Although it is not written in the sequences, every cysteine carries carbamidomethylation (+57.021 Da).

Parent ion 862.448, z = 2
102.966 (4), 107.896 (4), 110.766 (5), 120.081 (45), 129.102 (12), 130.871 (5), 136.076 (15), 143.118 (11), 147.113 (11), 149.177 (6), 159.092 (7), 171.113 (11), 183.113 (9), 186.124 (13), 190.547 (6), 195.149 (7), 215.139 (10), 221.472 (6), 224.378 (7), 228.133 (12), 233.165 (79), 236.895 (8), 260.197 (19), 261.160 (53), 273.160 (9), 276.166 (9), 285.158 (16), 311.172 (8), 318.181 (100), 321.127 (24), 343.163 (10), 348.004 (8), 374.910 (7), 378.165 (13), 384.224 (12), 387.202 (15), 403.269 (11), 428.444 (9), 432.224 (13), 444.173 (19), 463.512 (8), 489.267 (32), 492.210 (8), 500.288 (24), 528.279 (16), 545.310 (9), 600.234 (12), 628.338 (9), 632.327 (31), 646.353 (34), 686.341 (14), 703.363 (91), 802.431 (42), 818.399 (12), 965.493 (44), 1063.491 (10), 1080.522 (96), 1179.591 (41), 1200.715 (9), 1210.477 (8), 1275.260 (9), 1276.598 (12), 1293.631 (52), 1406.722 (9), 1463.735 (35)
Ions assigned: {"b3": 318.181, "y9": 1080.522, "y6": 703.363, "a2": 233.165, "b2": 261.160, "y11": 1293.631, "immonium F": 120.081, "y8": 965.493, "y7": 802.431, "y10": 1179.591, "y13": 1463.735, "y4": 489.267, "y5": 632.327, "y2": 260.197, "int AE[Methyl]ND": 444.173, "b5-NH3": 528.279, "int GLN": 285.158, "immonium Y": 136.076, "y6-NH3": 686.341, "int VDY": 378.165, "int FGLN": 432.224, "int LN": 228.133, "int GLNV": 384.224, "y11-NH3": 1276.598, "y1-H2O": 129.102, "y1": 147.113, "int GL-CO": 143.118, "int GL": 171.113, "y9-NH3": 1063.491, "int NDL": 343.163, "y12": 1406.722, "b5": 545.310, "int NVDY": 492.210}
Call: LFGLNVDYVAE[Methyl]NDLK
Probability: 0.90
Also possible: none close
PTMs: methylation on E11
Formula: C79H122N18O25
Theoretical neutral mass: 1722.8829 Da
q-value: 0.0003
Residues the ladder does not order: L1-F2, N12-D13

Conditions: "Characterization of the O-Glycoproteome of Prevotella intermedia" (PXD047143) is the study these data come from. Taxonomy: Prevotella intermedia ATCC 25611 = DSM 20706. Sample details: strain: ATCC 25611. Cleavage enzyme: trypsin. These spectra were measured on Orbitrap Fusion Lumos.